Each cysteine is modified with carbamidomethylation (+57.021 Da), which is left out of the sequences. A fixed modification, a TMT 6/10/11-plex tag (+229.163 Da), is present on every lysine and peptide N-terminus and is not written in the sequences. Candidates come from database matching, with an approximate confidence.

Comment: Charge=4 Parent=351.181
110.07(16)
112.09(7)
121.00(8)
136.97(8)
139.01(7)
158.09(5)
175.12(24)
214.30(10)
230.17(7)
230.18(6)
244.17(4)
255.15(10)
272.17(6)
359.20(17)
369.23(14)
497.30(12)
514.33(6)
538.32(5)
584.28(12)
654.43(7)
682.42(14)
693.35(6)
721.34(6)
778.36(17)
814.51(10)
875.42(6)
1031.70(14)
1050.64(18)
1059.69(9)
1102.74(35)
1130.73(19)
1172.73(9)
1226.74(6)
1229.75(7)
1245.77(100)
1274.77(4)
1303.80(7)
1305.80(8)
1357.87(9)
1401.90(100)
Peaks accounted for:
| m/z | ion |
|---|---|
| 175.12 | y1 |
| 359.20 | y3 |
| 584.28 | b3 |
| 721.34 | b4 |
| 778.36 | b5 |
| 875.42 | b6 |
| 158.09 | y1-NH3 |
| 255.15 | y5-H2O²⁺ |
| 693.35 | a4 |
| 110.07 | H immonium |
| 112.09 | R-NH3 immonium |
| 230.17 | intact tag |
Top hit: GCHHGPAPPSR
Assignment confidence: very high, 98%
Formula: C56[13C]4H93N20[15N]O16S | Backbone bonds with an ion: 6 of 10 | Organism: Homo sapiens | Residues whose order the peaks leave open: G1-H3, A7-P8, P9-S10

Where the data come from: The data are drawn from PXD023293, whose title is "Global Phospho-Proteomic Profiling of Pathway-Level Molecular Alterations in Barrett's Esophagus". organism=Homo sapiens. Protease for the digest: trypsin. Instrument = Q Exactive HF-X. Charge deconvolution was applied to those fragments whose charge was readable.